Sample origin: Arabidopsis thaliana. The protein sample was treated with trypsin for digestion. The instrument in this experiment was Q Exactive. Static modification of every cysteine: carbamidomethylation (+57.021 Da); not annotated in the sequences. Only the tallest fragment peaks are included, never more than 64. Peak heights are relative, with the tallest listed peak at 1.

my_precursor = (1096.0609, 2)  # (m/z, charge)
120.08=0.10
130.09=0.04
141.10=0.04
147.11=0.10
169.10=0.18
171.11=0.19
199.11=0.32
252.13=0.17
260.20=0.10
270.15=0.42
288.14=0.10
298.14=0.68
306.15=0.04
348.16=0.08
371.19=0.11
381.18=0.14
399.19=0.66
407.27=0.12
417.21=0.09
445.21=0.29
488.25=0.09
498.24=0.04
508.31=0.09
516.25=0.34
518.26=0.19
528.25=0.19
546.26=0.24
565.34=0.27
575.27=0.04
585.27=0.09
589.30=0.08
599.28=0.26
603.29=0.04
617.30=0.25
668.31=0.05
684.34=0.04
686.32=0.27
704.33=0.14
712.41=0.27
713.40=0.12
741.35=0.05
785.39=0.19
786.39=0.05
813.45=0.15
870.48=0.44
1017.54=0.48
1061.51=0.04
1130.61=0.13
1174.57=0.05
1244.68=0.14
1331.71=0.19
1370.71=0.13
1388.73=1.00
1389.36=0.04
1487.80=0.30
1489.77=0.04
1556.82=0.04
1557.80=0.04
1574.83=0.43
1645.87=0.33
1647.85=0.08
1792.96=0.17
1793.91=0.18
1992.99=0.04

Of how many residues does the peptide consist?
Number of residues: 21.

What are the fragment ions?
120.08 F immonium
130.09 y(1)-17
141.10 internal PA-28
147.11 y(1)
169.10 internal PA
171.11 a(2)
199.11 b(2)
252.13 b(3)-18
260.20 y(2)
270.15 b(3)
288.14 internal FAS-18
298.14 internal PAE
306.15 internal FAS
348.16 internal AEF
371.19 a(4)
381.18 b(4)-18
399.19 b(4)
407.27 y(3)
445.21 internal PAEF
508.31 y(4)
516.25 internal PAEFA
518.26 a(5)
528.25 b(5)-18
546.26 b(5)
565.34 y(5)
589.30 a(6)
599.28 b(6)-18
617.30 b(6)
686.32 b(7)-18
704.33 b(7)
712.41 y(6)
785.39 b(8)-18
813.45 y(7)
870.48 y(8)
1017.54 y(9)
1174.57 b(12)
1244.68 y(11)
1331.71 y(12)
1370.71 y(13)-18
1388.73 y(13)
1487.80 y(14)
1556.82 y(15)-18
1557.80 y(15)-17
1574.83 y(15)
1645.87 y(16)

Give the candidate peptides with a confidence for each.
TPAEFASVGSNIFGTFGTFLK, 99%

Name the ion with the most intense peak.
You are looking at y(13) at m/z 1388.73, which corresponds to the last 13 residues (GSNIFGTFGTFLK), charge 1+.

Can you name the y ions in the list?
y1, y2, y3, y4, y5, y6, y7, y8, y9, y11, y12, y13, y14, y15 and y16.

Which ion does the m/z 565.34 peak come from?
The signal at m/z 565.34 corresponds to y(5), namely the last 5 residues (GTFLK), charge 1+.

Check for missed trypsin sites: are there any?
None present.